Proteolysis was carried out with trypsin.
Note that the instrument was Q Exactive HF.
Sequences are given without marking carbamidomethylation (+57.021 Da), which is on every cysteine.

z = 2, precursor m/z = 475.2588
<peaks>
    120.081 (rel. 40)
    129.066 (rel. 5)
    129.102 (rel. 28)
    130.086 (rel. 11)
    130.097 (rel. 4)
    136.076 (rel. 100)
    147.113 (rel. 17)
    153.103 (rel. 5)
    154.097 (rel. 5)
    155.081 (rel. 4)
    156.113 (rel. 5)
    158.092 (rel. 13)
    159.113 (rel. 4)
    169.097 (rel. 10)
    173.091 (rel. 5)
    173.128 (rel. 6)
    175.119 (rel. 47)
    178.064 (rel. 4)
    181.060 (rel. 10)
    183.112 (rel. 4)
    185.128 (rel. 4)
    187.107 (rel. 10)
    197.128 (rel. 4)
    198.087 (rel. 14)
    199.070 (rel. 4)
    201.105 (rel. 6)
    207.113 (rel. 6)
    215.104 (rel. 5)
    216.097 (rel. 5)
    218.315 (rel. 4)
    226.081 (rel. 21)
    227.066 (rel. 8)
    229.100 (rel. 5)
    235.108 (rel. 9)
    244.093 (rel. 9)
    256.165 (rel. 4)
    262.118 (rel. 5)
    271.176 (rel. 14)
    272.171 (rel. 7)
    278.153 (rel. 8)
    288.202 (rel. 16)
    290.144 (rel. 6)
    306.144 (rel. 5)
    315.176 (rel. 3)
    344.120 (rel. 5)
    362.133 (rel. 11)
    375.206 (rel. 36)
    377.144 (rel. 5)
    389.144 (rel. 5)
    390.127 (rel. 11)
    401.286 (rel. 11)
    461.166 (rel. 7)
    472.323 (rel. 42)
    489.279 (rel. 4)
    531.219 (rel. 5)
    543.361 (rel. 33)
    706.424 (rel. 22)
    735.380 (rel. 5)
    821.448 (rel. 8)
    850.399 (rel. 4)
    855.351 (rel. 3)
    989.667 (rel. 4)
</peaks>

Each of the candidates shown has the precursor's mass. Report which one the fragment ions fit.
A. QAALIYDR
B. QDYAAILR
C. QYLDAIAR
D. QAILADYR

B: QDYAAILR.

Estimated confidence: high
Assigned peaks: {"136.08": "immonium Y", "175.12": "y1", "472.32": "y4", "543.36": "y5", "706.42": "y6", "226.08": "b2-H2O", "288.20": "y2", "271.18": "y2-NH3", "158.09": "y1-NH3", "390.13": "b3-NH3", "401.29": "y3", "235.11": "YA internal", "244.09": "b2", "821.45": "y7", "227.07": "b2-NH3", "461.17": "b4-NH3", "207.11": "YA-CO internal", "389.14": "b3-H2O", "306.14": "YAA internal", "531.22": "b5-H2O", "216.10": "a2", "256.17": "AAI internal", "185.13": "AI internal"}